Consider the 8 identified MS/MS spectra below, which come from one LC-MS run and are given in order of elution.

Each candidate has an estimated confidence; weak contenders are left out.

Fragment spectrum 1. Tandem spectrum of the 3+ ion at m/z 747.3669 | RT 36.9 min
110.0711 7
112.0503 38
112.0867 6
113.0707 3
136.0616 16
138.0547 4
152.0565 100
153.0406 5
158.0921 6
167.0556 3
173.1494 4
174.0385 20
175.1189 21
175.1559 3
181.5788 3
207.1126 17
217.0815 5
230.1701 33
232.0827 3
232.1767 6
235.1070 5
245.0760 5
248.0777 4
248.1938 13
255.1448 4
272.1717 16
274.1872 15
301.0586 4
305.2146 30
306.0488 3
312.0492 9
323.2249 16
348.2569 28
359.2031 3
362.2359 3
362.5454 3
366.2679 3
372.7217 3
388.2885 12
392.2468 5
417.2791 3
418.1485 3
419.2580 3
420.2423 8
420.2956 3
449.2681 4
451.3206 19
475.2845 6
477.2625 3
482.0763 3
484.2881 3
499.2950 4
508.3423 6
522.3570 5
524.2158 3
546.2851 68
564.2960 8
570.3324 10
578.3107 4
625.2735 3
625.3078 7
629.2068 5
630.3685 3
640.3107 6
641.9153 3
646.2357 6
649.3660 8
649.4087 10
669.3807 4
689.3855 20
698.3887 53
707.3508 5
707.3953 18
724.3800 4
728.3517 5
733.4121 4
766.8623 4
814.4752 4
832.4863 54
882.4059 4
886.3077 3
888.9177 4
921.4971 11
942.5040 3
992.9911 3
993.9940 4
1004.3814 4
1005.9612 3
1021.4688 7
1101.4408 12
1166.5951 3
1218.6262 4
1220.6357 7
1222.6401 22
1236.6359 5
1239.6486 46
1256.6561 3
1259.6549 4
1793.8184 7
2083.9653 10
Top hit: [TMTpro]-GSEEK[TMTpro]PTQENNY[Phospho]R
Probability: 90%
Not ruled out: n/a
Peaks accounted for: y1 at 175.1189 | y2 at 418.1485 | y4 at 646.2357 | y7 at 1004.3814 | y8 at 1101.4408 | b1 at 362.2359 | b2 at 449.2681 | b3 at 578.3107 | b4 at 707.3508 | b5²⁺ at 570.3324 | b7²⁺ at 669.3807 | b8²⁺ at 733.4121 | y1-NH3 at 158.0921 | y4-NH3 at 629.2068 | y6-NH3 at 886.3077 | imm. R-NH3 at 112.0867 | tag ion at 305.2146

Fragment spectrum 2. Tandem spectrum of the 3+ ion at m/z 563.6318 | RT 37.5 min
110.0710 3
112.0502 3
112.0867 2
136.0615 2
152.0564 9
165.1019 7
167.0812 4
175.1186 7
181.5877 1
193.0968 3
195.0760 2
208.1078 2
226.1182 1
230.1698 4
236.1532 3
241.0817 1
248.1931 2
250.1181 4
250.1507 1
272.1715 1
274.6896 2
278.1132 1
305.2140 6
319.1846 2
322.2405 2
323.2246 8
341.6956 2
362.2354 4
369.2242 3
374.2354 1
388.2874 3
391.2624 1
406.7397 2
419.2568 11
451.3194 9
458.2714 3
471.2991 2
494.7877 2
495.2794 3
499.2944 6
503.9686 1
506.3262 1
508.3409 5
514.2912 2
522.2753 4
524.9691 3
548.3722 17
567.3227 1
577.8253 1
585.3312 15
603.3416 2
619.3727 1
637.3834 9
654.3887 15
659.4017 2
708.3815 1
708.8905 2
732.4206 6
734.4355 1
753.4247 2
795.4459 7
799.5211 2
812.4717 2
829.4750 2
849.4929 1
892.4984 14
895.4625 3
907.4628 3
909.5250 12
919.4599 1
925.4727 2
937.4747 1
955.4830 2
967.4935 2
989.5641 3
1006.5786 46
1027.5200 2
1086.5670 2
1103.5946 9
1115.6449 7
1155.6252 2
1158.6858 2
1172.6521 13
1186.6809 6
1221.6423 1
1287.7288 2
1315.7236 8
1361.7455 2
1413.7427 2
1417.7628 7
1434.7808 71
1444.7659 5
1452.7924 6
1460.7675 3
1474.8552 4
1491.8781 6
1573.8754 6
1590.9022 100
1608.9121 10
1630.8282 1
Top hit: [TMTpro]-NPS[Phospho]PPPTRPVSR
Probability: 99%
Not ruled out: n/a
Peaks accounted for: y1 at 175.1186 | y4 at 458.2714 | y7 at 812.4717 | y7²⁺ at 406.7397 | y8 at 909.5250 | y9 at 1006.5786 | b1 at 419.2568 | y7-NH3 at 795.4459 | y8-NH3 at 892.4984 | y9-H2O²⁺ at 494.7877 | y9-NH3²⁺ at 495.2794 | y11-H3PO4 at 1172.6521 | b3-H3PO4 at 585.3312 | b8-H3PO4²⁺ at 567.3227 | a1 at 391.2624 | imm. R-NH3 at 112.0867 | tag ion at 305.2140

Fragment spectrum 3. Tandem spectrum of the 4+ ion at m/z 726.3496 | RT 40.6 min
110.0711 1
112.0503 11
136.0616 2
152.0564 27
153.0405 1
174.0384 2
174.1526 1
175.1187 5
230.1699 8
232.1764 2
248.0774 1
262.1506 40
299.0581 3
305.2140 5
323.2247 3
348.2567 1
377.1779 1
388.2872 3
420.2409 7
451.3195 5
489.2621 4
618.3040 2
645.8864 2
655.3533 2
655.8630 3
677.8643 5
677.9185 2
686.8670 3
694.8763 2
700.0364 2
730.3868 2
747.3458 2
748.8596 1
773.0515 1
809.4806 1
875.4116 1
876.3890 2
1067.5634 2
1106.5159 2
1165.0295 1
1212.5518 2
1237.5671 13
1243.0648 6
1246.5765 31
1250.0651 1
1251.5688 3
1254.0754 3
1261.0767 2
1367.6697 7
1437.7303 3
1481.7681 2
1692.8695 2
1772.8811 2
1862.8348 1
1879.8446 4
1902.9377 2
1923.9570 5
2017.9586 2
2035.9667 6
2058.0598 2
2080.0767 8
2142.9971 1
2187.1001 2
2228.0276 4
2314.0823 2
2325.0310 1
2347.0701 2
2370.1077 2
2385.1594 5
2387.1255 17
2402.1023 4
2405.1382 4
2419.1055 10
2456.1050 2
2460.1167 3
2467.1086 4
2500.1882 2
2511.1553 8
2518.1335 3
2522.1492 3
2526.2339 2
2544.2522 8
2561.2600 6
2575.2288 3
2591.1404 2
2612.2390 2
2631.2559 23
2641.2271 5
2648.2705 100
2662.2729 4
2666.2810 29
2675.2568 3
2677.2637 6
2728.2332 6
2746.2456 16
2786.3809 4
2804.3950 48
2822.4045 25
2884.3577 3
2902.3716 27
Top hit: [TMTpro]-DS[Phospho]EEEK[TMTpro]EGNEEEK[TMTpro]DSR
Probability: 90%
Not ruled out: n/a
Peaks accounted for: y1 at 175.1187 | y2 at 262.1506 | y3 at 377.1779 | y4 at 809.4806 | y6 at 1067.5634 | y9 at 1367.6697 | y10²⁺ at 748.8596 | y12 at 2058.0598 | y13 at 2187.1001 | b1 at 420.2409 | b14 at 2641.2271 | y15-H3PO4 at 2385.1594 | b2-H3PO4 at 489.2621 | b3-H3PO4 at 618.3040 | b4-H3PO4 at 747.3458 | b5-H3PO4 at 876.3890 | b7-H3PO4 at 1437.7303 | prec at 2902.3716 | tag ion at 305.2140

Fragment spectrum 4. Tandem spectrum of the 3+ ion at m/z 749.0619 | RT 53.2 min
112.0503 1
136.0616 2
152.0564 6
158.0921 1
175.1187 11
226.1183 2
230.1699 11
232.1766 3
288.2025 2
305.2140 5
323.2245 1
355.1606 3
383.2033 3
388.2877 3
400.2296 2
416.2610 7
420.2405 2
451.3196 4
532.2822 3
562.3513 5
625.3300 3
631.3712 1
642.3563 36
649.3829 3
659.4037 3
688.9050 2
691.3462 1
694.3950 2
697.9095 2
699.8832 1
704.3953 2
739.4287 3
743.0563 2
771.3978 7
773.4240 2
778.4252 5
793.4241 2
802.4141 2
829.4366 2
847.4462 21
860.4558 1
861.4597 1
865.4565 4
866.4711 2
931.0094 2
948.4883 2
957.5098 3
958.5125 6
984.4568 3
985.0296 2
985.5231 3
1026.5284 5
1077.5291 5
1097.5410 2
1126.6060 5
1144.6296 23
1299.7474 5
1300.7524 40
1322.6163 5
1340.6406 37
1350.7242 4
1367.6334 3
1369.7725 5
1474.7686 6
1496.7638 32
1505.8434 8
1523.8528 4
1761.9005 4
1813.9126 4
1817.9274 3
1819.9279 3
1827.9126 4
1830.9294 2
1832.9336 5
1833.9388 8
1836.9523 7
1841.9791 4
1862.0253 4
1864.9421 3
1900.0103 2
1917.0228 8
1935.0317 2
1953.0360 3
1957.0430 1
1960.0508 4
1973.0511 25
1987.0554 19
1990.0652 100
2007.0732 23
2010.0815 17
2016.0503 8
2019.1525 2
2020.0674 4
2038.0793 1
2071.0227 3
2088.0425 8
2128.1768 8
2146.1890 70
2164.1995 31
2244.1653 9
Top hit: [Acetyl]-SK[TMTpro]SES[Phospho]PK[TMTpro]EPEQLR
Probability: 99%
Not ruled out: n/a
Peaks accounted for: y1 at 175.1187 | y2 at 288.2025 | y3 at 416.2610 | y5 at 642.3563 | y6 at 771.3978 | y8 at 1300.7524 | b2 at 562.3513 | b3 at 649.3829 | b4 at 778.4252 | b7 at 1474.7686 | b8²⁺ at 802.4141 | y1-NH3 at 158.0921 | y5-NH3 at 625.3300 | y9-H3PO4 at 1369.7725 | b3-H2O at 631.3712 | b5-H3PO4 at 847.4462 | b7-H3PO4²⁺ at 688.9050 | b8-H3PO4 at 1505.8434 | b10-H3PO4²⁺ at 866.4711 | prec-H2O³⁺ at 743.0563 | internal-PEQ at 355.1606 | internal-PK[TMTpro]E at 659.4037 | tag ion at 305.2140
Probably co-isolated: [TMTpro]-DETNYGIPQR, charge 2, m/z 748.89; its peaks: y3 at 400.2296 | y8 at 948.4883 | b6 at 984.4568 | y9 at 1077.5291 | b7 at 1097.5410

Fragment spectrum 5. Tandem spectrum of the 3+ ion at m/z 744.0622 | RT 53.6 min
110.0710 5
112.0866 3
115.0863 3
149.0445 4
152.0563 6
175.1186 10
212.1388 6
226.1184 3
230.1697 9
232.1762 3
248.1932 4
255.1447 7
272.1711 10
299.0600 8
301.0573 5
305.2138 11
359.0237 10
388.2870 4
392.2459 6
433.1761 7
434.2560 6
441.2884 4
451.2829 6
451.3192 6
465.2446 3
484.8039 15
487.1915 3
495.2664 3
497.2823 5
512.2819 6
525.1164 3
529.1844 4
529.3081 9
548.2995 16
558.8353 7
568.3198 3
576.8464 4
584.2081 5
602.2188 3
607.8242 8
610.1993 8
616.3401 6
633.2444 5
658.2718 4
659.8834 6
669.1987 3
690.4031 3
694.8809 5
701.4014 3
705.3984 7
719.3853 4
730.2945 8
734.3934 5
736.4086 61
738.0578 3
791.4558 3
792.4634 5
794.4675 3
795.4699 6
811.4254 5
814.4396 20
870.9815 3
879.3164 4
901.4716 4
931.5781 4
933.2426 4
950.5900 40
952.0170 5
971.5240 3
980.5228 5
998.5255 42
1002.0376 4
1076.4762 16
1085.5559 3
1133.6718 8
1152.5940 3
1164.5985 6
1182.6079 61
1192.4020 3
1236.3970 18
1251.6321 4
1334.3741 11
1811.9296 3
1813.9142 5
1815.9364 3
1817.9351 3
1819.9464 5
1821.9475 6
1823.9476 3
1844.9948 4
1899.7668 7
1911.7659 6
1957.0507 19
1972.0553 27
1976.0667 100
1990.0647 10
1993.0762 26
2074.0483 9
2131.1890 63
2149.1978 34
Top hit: [TMTpro]-SGK[TMTpro]S[Phospho]PSPSPTSPGSLR
Probability: 90%
Not ruled out: [TMTpro]-SGK[TMTpro]SPS[Phospho]PSPTSPGSLR, 10%
Peaks accounted for (top candidate): y1 at 175.1186 | y5 at 529.3081 | y6 at 616.3401 | y8 at 814.4396 | y9 at 901.4716 | y10 at 998.5255 | y11 at 1085.5559 | y12 at 1182.6079 | b1 at 392.2459 | b3²⁺ at 441.2884 | y5-NH3 at 512.2819 | y10-H2O at 980.5228 | y12-H2O at 1164.5985 | y13-H3PO4 at 1251.6321 | y15-H3PO4²⁺ at 870.9815 | b4-H3PO4 at 950.5900 | b6-H2O²⁺ at 607.8242 | b8-H3PO4²⁺ at 659.8834 | b14-H3PO4 at 1844.9948 | prec-H2O³⁺ at 738.0578 | imm. R-NH3 at 112.0866 | tag ion at 305.2138

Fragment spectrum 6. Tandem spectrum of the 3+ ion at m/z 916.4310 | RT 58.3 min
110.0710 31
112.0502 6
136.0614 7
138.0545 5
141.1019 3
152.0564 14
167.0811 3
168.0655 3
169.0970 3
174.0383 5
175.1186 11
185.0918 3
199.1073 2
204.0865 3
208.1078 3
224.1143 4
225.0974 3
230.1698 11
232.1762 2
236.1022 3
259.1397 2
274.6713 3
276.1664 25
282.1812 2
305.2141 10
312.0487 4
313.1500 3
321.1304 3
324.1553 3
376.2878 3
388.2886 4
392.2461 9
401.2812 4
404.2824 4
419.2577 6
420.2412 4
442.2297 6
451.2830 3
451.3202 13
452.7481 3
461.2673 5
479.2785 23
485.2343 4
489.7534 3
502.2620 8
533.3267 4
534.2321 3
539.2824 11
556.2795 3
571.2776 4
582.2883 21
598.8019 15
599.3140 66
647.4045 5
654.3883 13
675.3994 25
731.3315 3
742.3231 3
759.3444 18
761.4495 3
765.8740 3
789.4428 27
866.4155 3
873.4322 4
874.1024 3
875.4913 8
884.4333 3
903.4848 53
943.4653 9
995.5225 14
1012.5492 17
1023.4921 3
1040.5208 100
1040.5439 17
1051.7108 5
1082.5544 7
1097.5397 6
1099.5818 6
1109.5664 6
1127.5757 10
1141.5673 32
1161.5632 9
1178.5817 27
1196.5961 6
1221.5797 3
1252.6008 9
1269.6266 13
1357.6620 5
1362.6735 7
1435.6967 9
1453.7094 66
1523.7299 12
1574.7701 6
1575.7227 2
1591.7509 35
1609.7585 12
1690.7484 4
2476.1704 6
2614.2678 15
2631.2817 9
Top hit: [TMTpro]-SSPVNNHSS[Phospho]PSQTPALC[Carbamidomethyl]PPETR
Probability: 99%
Not ruled out: n/a
Peaks accounted for: y1 at 175.1186 | y2 at 276.1664 | y4 at 502.2620 | y5 at 599.3140 | y6 at 759.3444 | y8 at 943.4653 | y9 at 1040.5208 | y10 at 1141.5673 | y11 at 1269.6266 | y13 at 1453.7094 | b1 at 392.2461 | b2 at 479.2785 | b4 at 675.3994 | b5 at 789.4428 | b6 at 903.4848 | b7 at 1040.5439 | b8 at 1127.5757 | y2-NH3 at 259.1397 | y4-NH3 at 485.2343 | y5-NH3 at 582.2883 | y6-NH3 at 742.3231 | y9-NH3 at 1023.4921 | y11-NH3 at 1252.6008 | y13-H2O at 1435.6967 | b2-H2O at 461.2673 | b8-H2O at 1109.5664 | b9-H3PO4 at 1196.5961 | b9-H3PO4²⁺ at 598.8019 | b13-NH3 at 1690.7484 | a2 at 451.2830 | a4 at 647.4045 | a5 at 761.4495 | a6 at 875.4913 | a7 at 1012.5492 | a8 at 1099.5818 | internal-PA-CO at 141.1019 | internal-SP-H2O at 167.0811 | internal-PA at 169.0970 | internal-SP at 185.0918 | internal-TP at 199.1073 | internal-HS at 225.0974 | internal-PAL at 282.1812 | internal-PSQ at 313.1500 | internal-PPE at 324.1553 | imm. H at 110.0710 | tag ion at 305.2141

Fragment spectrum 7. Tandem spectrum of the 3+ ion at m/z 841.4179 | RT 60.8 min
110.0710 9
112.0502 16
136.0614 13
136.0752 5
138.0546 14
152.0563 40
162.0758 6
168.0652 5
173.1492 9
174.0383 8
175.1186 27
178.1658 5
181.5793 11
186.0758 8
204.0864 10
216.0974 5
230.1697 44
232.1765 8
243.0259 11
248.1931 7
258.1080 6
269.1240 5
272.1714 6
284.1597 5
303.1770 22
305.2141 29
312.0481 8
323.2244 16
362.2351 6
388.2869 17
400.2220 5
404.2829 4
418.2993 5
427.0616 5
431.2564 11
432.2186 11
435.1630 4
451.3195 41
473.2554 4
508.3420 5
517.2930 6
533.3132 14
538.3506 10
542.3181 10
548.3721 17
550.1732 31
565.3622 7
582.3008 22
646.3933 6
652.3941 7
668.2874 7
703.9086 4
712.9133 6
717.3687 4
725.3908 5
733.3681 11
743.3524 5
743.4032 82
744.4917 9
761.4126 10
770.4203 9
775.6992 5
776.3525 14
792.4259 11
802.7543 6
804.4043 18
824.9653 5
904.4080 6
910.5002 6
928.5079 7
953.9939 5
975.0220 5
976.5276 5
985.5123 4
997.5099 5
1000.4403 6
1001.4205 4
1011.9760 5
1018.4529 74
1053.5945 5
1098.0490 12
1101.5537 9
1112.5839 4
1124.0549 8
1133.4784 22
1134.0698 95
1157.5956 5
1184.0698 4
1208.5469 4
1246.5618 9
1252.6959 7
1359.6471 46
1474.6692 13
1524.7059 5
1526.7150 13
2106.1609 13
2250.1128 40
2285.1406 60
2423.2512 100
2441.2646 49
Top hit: [TMTpro]-GS[Phospho]SK[TMTpro]DLLDNQSQEEQR
Probability: 85%
Not ruled out: [TMTpro]-GSS[Phospho]K[TMTpro]DLLDNQSQEEQR, 15%
Peaks accounted for (top candidate): y1 at 175.1186 | y2 at 303.1770 | y3 at 432.2186 | y6 at 776.3525 | y7 at 904.4080 | y8 at 1018.4529 | y9 at 1133.4784 | y10 at 1246.5618 | y11 at 1359.6471 | y12 at 1474.6692 | y13²⁺ at 953.9939 | y14²⁺ at 997.5099 | b1 at 362.2351 | b5²⁺ at 582.3008 | y8-H2O at 1000.4403 | y8-NH3 at 1001.4205 | b2-H3PO4 at 431.2564 | b5-H3PO4²⁺ at 533.3132 | b7-H3PO4²⁺ at 646.3933 | b8-H3PO4²⁺ at 703.9086 | b10-H3PO4²⁺ at 824.9653 | tag ion at 305.2141

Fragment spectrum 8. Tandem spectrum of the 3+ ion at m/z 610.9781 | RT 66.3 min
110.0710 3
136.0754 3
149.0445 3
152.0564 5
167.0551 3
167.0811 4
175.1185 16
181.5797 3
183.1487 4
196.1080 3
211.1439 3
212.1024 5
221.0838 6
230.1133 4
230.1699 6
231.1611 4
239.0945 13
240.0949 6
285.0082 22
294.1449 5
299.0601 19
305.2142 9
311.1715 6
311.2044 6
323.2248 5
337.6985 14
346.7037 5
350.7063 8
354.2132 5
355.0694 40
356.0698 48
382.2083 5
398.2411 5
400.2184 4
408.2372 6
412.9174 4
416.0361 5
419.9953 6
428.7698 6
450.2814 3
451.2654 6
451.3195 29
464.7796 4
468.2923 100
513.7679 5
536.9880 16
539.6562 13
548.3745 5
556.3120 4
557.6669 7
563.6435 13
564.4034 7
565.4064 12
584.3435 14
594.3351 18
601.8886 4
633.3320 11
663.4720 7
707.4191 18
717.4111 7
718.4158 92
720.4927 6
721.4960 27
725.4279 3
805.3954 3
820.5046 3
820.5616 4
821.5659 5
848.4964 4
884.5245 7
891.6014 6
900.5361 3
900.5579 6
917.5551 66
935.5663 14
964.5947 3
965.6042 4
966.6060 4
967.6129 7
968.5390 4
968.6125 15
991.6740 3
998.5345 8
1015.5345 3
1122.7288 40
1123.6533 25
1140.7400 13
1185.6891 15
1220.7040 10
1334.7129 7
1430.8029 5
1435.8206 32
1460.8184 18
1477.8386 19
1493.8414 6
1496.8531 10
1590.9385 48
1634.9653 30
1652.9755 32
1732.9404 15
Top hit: [TMTpro]-RSTS[Phospho]PIIGS[Phospho]PPVR
Probability: 90%
Not ruled out: n/a
Peaks accounted for: y1 at 175.1185 | y4 at 468.2923 | y7 at 805.3954 | y9 at 1015.5345 | b1²⁺ at 231.1611 | b6²⁺ at 513.7679 | y3-NH3 at 354.2132 | y4-H2O at 450.2814 | y4-NH3 at 451.2654 | y6-H3PO4 at 594.3351 | y7-H3PO4 at 707.4191 | y8-H3PO4 at 820.5046 | y9-H3PO4 at 917.5551 | b4-H3PO4 at 718.4158 | b5-H3PO4²⁺ at 408.2372 | b6-H3PO4²⁺ at 464.7796 | b9-H3PO4²⁺ at 633.3320 | tag ion at 305.2142

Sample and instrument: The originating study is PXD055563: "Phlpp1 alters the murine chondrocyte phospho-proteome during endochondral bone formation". Origin (species): Mus musculus. Peptides were produced with trypsin as the protease. Spectrometer: Orbitrap Fusion Lumos.